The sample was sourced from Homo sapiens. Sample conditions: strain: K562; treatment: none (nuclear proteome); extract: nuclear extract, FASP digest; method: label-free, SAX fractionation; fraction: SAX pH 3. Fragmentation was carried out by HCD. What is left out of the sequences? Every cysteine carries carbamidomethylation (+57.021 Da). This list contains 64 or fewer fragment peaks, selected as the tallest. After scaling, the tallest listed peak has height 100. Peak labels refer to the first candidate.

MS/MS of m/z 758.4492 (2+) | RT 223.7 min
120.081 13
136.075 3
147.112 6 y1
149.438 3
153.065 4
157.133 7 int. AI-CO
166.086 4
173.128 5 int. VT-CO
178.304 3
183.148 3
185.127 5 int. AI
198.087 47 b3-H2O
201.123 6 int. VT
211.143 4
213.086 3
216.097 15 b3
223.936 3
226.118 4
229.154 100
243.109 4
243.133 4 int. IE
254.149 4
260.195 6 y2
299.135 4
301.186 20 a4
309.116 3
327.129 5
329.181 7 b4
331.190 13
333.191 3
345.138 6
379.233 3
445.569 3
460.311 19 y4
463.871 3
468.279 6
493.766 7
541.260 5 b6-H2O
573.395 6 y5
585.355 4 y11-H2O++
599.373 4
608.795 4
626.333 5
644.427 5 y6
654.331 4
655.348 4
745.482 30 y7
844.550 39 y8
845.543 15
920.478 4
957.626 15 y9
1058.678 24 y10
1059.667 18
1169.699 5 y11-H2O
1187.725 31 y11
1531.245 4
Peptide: GSAIETLVTAISLIK, probable, 90%
Mods: none; Molecular formula: C68H122N16O22; Monoisotopic mass: 1514.8920 Da; Precursor mass error: -5.3 ppm; Explained intensity: 53%; From protein: Cleavage and polyadenylation specificity factor subunit 6 (CPSF6, Q16630); Protein positions: 442-456; Protein's organism: Homo sapiens; Observed mass: 1514.884 Da